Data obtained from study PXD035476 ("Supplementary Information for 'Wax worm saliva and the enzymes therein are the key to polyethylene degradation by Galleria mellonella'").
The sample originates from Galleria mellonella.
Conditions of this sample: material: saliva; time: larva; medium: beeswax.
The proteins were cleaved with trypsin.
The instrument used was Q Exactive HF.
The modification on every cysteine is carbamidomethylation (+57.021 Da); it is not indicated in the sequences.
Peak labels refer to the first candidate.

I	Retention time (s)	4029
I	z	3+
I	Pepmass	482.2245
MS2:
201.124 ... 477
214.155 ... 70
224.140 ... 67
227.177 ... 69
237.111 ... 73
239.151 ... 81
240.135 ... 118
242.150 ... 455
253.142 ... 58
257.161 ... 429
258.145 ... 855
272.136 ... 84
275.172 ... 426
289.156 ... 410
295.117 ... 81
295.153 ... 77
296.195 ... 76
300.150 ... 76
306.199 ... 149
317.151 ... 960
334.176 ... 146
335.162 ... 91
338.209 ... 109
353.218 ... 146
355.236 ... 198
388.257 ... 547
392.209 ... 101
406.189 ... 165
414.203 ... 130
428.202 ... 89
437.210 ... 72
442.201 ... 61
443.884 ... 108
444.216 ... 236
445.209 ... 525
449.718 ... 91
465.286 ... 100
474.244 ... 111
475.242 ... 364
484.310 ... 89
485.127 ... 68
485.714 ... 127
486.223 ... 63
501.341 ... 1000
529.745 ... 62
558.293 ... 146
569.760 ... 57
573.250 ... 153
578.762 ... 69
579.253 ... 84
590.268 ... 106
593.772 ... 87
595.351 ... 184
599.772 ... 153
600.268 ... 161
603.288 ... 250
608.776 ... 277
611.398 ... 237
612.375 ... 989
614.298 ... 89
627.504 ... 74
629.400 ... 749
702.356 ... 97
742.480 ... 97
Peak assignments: 475.242 (y(3) +WNR); 529.745 (y(8)++); 573.250 (y(9)++ +S); 608.776 (y(10)++ +A); 406.189 (y(10)+++); 443.884 (y(11)+++ +I); 300.150 (b(3) +DIA); 272.136 (y(2)-NH3); 599.772 (y(10)-H2O++); 600.268 (y(10)-NH3++); 201.124 (a(2))
First choice: DIASLGFLDWNR plus a calcium ion in place of two protons (+37.947 Da), site not determined
Estimated confidence: long shot